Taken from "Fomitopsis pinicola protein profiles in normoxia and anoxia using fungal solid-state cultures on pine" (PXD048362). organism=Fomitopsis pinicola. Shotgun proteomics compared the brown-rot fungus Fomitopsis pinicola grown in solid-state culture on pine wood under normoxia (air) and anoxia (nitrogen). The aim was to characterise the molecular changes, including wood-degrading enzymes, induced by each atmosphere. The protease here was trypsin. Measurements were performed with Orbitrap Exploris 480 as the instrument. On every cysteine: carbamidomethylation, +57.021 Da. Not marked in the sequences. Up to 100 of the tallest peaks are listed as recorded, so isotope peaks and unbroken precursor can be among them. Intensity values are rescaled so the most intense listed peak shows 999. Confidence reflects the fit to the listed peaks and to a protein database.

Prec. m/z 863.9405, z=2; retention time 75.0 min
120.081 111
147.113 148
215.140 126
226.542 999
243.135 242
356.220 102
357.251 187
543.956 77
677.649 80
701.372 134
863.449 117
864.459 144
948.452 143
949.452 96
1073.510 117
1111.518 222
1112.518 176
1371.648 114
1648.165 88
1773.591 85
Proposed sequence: ELIFIYSCPSSSPVK
Reliability: fairly confident
Mods: only the fixed ones; Elemental formula: C79H123N17O24S; Cleavages seen: 6 of 14
Ions assigned:
147.113,y1
701.372,y7
948.452,y9
1111.518,y10
1371.648,y12
243.135,b2
356.220,b3
215.140,a2
120.081,imm(F)
949.452,y9 isotope
1112.518,y10 isotope